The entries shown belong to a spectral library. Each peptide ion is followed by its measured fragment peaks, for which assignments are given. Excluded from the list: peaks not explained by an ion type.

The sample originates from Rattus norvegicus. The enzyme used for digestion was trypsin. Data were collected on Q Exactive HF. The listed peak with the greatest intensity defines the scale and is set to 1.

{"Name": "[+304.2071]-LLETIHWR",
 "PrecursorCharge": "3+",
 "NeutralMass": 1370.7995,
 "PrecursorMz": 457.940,
 "mass": [110.071,158.092,159.092,175.119,249.632,251.150,296.151,305.214,324.146,344.171,352.198,361.198,390.304,418.298,481.230,498.257,503.387,531.383,611.341,632.430,660.425,712.389,733.478,743.462,761.472,823.418,841.431,856.546,954.516,1371.805],
 "abundance": [0.73,0.04,0.05,0.31,0.33,0.03,0.06,0.26,0.10,0.09,0.06,0.40,0.22,1.00,0.14,0.79,0.05,0.55,0.32,0.06,0.52,0.42,0.04,0.15,0.27,0.16,0.29,0.04,0.23,0.06],
 "ann": ["imm. H","y1-NH3","imm. W","y1","y3 2+","IH internal","HW-CO internal","tag ion","HW internal","y2-NH3","TIH internal","y2","a1","b1","y3-NH3","y3","a2","b2","y4","a3","b3","y5","a4","b4-H2O","b4","y6-H2O","y6","b5-H2O","y7","prec"]}
Posterior probability: 99%

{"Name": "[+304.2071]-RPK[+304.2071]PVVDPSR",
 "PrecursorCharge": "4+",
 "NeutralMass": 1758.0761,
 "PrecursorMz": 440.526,
 "mass": [112.087,158.092,175.119,231.161,245.124,305.214,341.193,342.177,359.204,558.369,573.298,769.420,940.578,962.676,973.644,1169.766,1298.774,1400.887,1584.964,1759.083],
 "abundance": [0.03,0.04,0.21,0.04,0.02,0.08,0.07,0.07,1.00,0.04,0.04,0.11,0.03,0.03,0.16,0.04,0.05,0.53,0.04,0.78],
 "ann": ["imm. R-NH3","y1-NH3","y1","b1 2+","y2-NH3","tag ion","y3-H2O","y3-NH3","y3","b2","y5","y7","PK[+304.2071]PVVD internal","a3","b3-NH3","b5-NH3","y9","b7","b9","prec"]}
Posterior probability: 99%

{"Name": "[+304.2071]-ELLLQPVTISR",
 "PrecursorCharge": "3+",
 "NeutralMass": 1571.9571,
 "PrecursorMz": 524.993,
 "mass": [158.092,169.133,173.128,175.119,197.128,201.123,242.150,245.124,262.151,280.166,298.176,305.214,375.235,434.257,476.283,519.346,547.341,575.352,632.430,654.393,655.376,660.425,672.404,745.514,773.509,782.451,783.436,800.463,901.568,913.546],
 "abundance": [0.03,0.11,0.03,0.11,0.06,0.04,0.04,0.05,0.03,0.03,0.06,0.04,0.03,0.21,0.20,0.06,0.59,0.10,0.08,0.04,0.04,0.83,1.00,0.03,0.21,0.08,0.12,0.10,0.05,0.03],
 "ann": ["y1-NH3","PV-CO internal","VT-CO internal","y1","PV internal","VT internal","LQ internal","y2-NH3","y2","PVT-H2O internal","PVT internal","tag ion","y3","b1","y4","a2","b2","y5","a3","y6-H2O","y6-NH3","b3","y6","a4","b4","y7-H2O","y7-NH3","y7","b5","y8"]}
Posterior probability: 99%

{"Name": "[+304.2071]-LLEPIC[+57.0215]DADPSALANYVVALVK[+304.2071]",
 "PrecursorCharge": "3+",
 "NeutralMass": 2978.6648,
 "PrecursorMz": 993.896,
 "mass": [136.076,167.082,185.092,238.119,256.129,276.065,278.113,305.215,349.151,369.212,377.182,418.299,440.251,451.320,462.129,486.202,531.383,550.389,554.294,660.426,663.473,672.266,734.510,757.478,833.578,842.566,870.562,932.647,1030.594,1095.712,1145.620,1209.755,1216.658,1280.791,1313.672,1331.685,1428.737,1497.760,1515.770,1568.795,1586.806,1699.889,1770.928,2048.034],
 "abundance": [0.07,0.08,0.04,0.12,0.08,0.03,0.04,0.05,0.05,0.04,0.04,0.10,0.04,0.52,0.10,0.04,0.12,0.43,0.04,0.62,0.27,0.16,0.36,0.06,0.35,0.04,0.36,0.16,0.10,0.05,0.15,0.05,0.23,0.04,0.05,1.00,0.09,0.07,0.06,0.13,0.10,0.08,0.05,0.31],
 "ann": ["imm. Y","PS-H2O internal","PS internal","PSA-H2O internal","PSA internal","C[+57.0215]D internal","NY internal","tag ion","ANY internal","PSAL internal","NYV internal","b1","PSALA internal","y1","C[+57.0215]DAD internal","PIC[+57.0215]D internal","b2","y2","PSALAN internal","b3","y3","PIC[+57.0215]DAD internal","y4","b4","y5","a5","b5","y6","b6","y7","b7","y8","b8","y9","b9-H2O","b9","b10","b11-H2O","b11","b12-H2O","b12","b13","b14","b16"]}
Posterior probability: 99%

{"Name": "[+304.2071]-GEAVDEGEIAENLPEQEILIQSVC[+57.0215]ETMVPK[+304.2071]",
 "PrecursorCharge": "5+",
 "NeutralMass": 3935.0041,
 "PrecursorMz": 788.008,
 "mass": [187.071,201.087,227.103,245.077,290.081,302.099,305.215,315.130,355.163,373.118,391.128,428.215,451.320,484.204,491.279,548.373,562.317,597.288,633.392,647.442,661.385,710.373,776.412,905.453,962.476,1063.521,1091.518,1204.604,1275.639,1404.684,1518.723,1631.809],
 "abundance": [0.05,0.02,0.02,0.05,0.03,0.03,0.04,0.03,0.07,0.07,0.04,0.02,0.25,0.10,0.03,1.00,0.13,0.07,0.02,0.06,0.21,0.08,0.20,0.16,0.14,0.03,0.44,0.13,0.06,0.03,0.04,0.17],
 "ann": ["EG internal","EA internal","PE internal","DE internal","C[+57.0215]E internal","DEG internal","tag ion","AEN internal","PEQ internal","C[+57.0215]ET-H2O internal","C[+57.0215]ET internal","IAEN internal","y1","PEQE internal","b2","y2","b3","PEQEI internal","a4","y3","b4","PEQEIL internal","b5","b6","b7","a8","b8","b9","b10","b11","b12","b13"]}
Posterior probability: 99%